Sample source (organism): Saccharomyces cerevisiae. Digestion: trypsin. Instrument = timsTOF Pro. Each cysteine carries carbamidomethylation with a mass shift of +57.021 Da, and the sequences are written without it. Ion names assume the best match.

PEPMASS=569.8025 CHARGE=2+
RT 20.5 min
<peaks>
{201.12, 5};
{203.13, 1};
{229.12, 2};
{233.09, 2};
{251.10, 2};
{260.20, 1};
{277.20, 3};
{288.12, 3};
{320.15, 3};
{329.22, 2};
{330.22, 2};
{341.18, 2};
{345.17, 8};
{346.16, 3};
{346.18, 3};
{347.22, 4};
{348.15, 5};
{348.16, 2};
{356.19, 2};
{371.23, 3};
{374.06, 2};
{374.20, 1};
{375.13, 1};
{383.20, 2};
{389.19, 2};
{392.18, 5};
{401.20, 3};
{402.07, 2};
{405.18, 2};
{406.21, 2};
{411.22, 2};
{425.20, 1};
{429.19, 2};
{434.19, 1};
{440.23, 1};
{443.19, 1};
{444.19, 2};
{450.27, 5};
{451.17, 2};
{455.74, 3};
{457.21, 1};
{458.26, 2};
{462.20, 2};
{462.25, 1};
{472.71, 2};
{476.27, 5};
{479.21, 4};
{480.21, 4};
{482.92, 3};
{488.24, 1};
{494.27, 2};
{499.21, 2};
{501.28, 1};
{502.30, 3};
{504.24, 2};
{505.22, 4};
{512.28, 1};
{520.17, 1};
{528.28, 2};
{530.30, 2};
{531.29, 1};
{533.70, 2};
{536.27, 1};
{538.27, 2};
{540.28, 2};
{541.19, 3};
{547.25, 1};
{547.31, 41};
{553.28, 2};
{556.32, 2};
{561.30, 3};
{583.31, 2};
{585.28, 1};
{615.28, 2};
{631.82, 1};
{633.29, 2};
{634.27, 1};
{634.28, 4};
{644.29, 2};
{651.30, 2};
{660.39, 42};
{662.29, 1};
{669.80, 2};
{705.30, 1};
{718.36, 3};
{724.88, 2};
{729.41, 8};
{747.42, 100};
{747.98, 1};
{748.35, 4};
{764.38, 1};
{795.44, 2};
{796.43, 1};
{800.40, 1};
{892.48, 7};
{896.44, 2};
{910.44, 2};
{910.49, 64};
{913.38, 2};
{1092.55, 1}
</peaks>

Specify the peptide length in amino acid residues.
A total of 10 residues.

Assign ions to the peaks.
260.20 y2+, 347.22 y3+, 476.27 y4+, 547.31 y5+, 660.39 y6+, 747.42 y7+, 910.49 y8+, 455.74 y8++, 229.12 b2+, 392.18 b3+, 479.21 b4+, 458.26 y4-H2O+, 729.41 y7-H2O+, 892.48 y8-H2O+, 201.12 a2+, 233.09 internal-YS-H2O, 251.10 internal-YS

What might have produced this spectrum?
DLYSLAESIK
Match confidence: almost certain, 99%

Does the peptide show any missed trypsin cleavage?
No missed cleavages.